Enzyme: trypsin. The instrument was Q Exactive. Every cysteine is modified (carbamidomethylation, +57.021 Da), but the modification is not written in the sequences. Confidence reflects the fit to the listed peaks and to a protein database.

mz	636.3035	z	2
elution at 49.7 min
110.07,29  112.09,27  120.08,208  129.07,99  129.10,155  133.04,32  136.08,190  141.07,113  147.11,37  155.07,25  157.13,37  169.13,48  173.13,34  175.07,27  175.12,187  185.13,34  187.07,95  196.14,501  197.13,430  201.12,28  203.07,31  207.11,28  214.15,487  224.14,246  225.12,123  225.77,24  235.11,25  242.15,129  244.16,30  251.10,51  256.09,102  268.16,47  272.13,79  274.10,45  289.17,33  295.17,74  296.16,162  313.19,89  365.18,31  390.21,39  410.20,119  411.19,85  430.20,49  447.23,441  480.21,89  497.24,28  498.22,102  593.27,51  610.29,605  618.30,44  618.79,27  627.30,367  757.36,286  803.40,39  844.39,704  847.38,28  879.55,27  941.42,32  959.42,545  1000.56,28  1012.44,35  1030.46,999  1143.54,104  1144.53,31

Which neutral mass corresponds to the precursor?
1270.592 Da, calculated as (m/z − 1.00728) × 2.

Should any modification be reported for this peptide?
No modification to report.

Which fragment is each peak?
175.12: y1 | 289.17: y2 | 390.21: y3 | 447.23: y4 | 610.29: y5 | 757.36: y6 | 844.39: y7 | 959.42: y8 | 1030.46: y9 | 1143.54: y10 | 242.15: b2 | 313.19: b3 | 272.13: y2-NH3 | 430.20: y4-NH3 | 593.27: y5-NH3 | 941.42: y8-H2O | 1012.44: y9-H2O | 224.14: b2-H2O | 225.12: b2-NH3 | 295.17: b3-H2O | 296.16: b3-NH3 | 410.20: b4-H2O | 411.19: b4-NH3 | 498.22: b5-NH3 | 214.15: a2 | 627.30: parent-H2O^2 | 157.13: int LA-CO | 175.07: int DS-CO | 185.13: int LA | 187.07: int AD | 203.07: int DS | 207.11: int SF-CO | 235.11: int SF | 256.09: int ADS-H2O | 274.10: int ADS | 112.09: immonium R-NH3 | 120.08: immonium F | 136.08: immonium Y

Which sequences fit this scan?
1) QLADSFYGTNR (99%)

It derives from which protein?
Plastid lipid associated protein CHRC (ChrC, Q0ZPA3), residues 105 to 115 (not unique: other genes encoding it, 1).